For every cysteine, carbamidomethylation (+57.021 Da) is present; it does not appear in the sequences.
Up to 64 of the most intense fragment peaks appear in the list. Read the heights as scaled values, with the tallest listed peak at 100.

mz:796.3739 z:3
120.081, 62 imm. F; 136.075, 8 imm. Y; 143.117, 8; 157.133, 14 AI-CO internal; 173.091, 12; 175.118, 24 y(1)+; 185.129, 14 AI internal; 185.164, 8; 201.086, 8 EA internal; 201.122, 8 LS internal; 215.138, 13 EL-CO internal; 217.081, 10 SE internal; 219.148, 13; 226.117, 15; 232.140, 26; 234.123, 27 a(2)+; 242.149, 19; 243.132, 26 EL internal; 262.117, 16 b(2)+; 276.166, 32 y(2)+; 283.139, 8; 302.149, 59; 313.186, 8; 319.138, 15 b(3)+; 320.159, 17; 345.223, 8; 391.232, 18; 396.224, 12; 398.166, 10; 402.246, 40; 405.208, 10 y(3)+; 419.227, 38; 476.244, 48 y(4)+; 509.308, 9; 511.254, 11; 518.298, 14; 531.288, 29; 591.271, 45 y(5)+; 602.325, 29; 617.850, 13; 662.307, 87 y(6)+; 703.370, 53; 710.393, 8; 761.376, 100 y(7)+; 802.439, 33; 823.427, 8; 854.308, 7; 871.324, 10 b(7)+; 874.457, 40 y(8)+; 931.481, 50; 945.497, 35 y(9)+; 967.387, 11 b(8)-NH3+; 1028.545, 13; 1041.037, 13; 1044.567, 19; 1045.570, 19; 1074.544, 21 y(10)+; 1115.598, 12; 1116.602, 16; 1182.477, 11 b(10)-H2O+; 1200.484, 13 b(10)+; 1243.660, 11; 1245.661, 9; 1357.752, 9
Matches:
#1 NFGYEEMLSELEAIVADAETR, probability 99%
Modifications: none | Chemical formula: C103H159N25O38S | Intensity explained: 50% | Bonds covered: 14 of 20 | From protein: Uncharacterized protein YhaL (yhaL, P42625) | Precursor neutral mass: 2386.100 Da | Order not fixed by the main ion series: N1-F2, Y4-M7, L8-E10
Probable co-eluting peptide: ATFVVDPQGIIQAIEVTAEGIGR (3+, m/z 795.43): 173.091 [b(2)+]; 232.140 [y(2)+]; 320.159 [b(3)+]; 345.223 [y(3)+]; 402.246 [y(4)+]; 419.227 [b(4)+]; 518.298 [b(5)+]; 531.288 [y(5)+]; 602.325 [y(6)+]; 703.370 [y(7)+]; 802.439 [y(8)+]; 931.481 [y(9)+]; 1044.567 [y(10)+]; 1115.598 [y(11)+]; 1243.660 [y(12)+]

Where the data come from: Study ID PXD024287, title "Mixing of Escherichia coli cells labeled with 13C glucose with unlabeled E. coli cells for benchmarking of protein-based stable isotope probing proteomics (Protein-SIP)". Sample organism: Escherichia coli. Benchmark for protein-based stable isotope probing (Protein-SIP) algorithms. Escherichia coli was grown to near-complete labeling on M9 glucose in which 1% or 10% of the glucose was single-carbon (13C2) or fully labeled (13C1-6) 13C glucose, in triplicate cultures. Labeled cells were then mixed with unlabeled cells at fixed ratios (50% to 99% unlabeled) to test quantification of partial labeling. Recorded for this sample: strain: K-12; material: cell pellet; medium: M9 minimal medium with glucose. Proteolysis: trypsin. Peptides were fragmented with HCD and the spectra were recorded on Q Exactive Plus.